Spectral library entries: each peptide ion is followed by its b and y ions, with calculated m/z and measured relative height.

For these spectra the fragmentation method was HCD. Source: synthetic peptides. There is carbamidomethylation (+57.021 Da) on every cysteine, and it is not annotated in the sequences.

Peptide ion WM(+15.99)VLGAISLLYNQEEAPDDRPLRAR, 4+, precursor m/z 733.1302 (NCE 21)
295.179 : 1 [y7 3+] | 306.701 : 2 [y5 2+] | 334.122 : 63 [b2] | 384.751 : 19 [y6 2+] | 389.551 : 4 [y10 3+] | 432.565 : 2 [y11 3+] | 433.190 : 31 [b3] | 442.265 : 18 [y7 2+] |
518.266 : 6 [y13 3+] | 546.274 : 15 [b4] | 548.305 : 7 [y9 2+] | 556.280 : 15 [y14 3+] | 583.823 : 8 [y10 2+] | 603.296 : 3 [b5] | 610.634 : 24 [y15 3+] | 648.329 : 31 [y16 3+] |
648.344 : 31 [y11 2+] | 674.333 : 10 [b6] | 686.024 : 7 [y17 3+] | 712.866 : 34 [y12 2+] | 715.035 : 20 [y18 3+] | 752.729 : 12 [y19 3+] | 776.408 : 6 [y20 3+] | 776.895 : 15 [y13 2+] |
787.417 : 10 [b7] | 795.415 : 49 [y21 3+] | 833.110 : 49 [y22 3+] | 833.916 : 29 [y14 2+] | 866.133 : 100 [y23 3+] | 874.449 : 7 [b8] | 915.145 : 15 [y24 3+] | 915.448 : 57 [y15 2+] |
971.990 : 10 [y16 2+] | 987.533 : 11 [b9] | 1072.048 : 2 [y18 2+] | 1100.617 : 5 [b10]

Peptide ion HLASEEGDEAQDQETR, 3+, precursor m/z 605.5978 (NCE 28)
175.119 : 14 [y1] | 251.150 : 17 [b2] | 276.167 : 22 [y2] | 322.187 : 8 [b3] | 334.156 : 15 [b6 2+] | 362.667 : 7 [b7 2+] | 388.680 : 11 [y6 2+] | 405.209 : 20 [y3] |
409.219 : 8 [b4] | 420.180 : 15 [b8 2+] | 424.199 : 14 [y7 2+] | 484.701 : 20 [b9 2+] | 488.720 : 6 [y8 2+] | 533.268 : 37 [y4] | 538.262 : 44 [b5] | 648.295 : 100 [y5] |
667.305 : 44 [b6] | 724.326 : 39 [b7] | 776.353 : 96 [y6] | 839.353 : 71 [b8] | 839.364 : 71 [y15 2+] | 847.390 : 57 [y7] | 968.396 : 66 [b9] | 976.433 : 9 [y8] |
1039.433 : 24 [b10]

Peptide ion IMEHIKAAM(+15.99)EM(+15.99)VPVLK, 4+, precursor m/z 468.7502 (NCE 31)
147.113 : 40 [y1] | 228.663 : 16 [y4 2+] | 245.132 : 9 [b2] | 260.197 : 54 [y2] | 359.265 : 13 [y3] | 390.860 : 8 [b10 3+] | 439.872 : 7 [b11 3+] | 456.318 : 100 [y4] |
500.276 : 9 [y13 3+] | 511.233 : 12 [b4] | 521.265 : 3 [b9 2+] | 555.386 : 18 [y5] | 585.786 : 32 [b10 2+] | 586.970 : 7 [y15 3+] | 624.317 : 10 [b5] | 624.838 : 3 [y11 2+] |
659.304 : 14 [b11 2+] | 681.380 : 3 [y12 2+] | 702.422 : 3 [y6] | 708.838 : 8 [b12 2+] | 749.910 : 6 [y13 2+] | 814.431 : 2 [y14 2+] | 831.464 : 3 [y7]

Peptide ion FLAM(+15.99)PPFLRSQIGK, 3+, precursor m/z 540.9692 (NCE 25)
147.113 : 1 [y1] | 204.134 : 2 [y2] | 261.160 : 20 [b2] | 317.218 : 1 [y3] | 332.197 : 6 [b3] | 474.785 : 1 [y8 2+] | 479.232 : 5 [b4] | 523.311 : 3 [y9 2+] |
532.309 : 1 [y5] | 571.838 : 73 [y10 2+] | 645.355 : 18 [y11 2+] | 652.845 : 1 [b11 2+] | 680.874 : 100 [y12 2+] | 688.410 : 1 [y6] | 709.387 : 1 [b12 2+] | 737.416 : 14 [y13 2+] |
801.494 : 1 [y7] | 948.562 : 1 [y8] | 1045.615 : 1 [y9] | 1142.668 : 4 [y10]

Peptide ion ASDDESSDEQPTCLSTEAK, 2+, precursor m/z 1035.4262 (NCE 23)
147.113 : 4 [y1] | 159.076 : 2 [b2] | 218.150 : 7 [y2] | 347.193 : 5 [y3] | 389.130 : 3 [b4] | 448.240 : 7 [y4] | 518.173 : 9 [b5] | 535.272 : 19 [y5] |
605.205 : 6 [b6] | 648.356 : 10 [y6] | 692.237 : 4 [b7] | 807.264 : 8 [b8] | 808.387 : 7 [y7] | 841.365 : 2 [y15 2+] | 909.435 : 4 [y8] | 936.307 : 10 [b9] |
956.392 : 2 [y17 2+] | 1006.487 : 100 [y9] | 1064.365 : 33 [b10] | 1134.546 : 17 [y10] | 1263.589 : 8 [y11] | 1378.615 : 8 [y12] | 1465.647 : 11 [y13] | 1535.580 : 4 [b14] |
1552.680 : 9 [y14]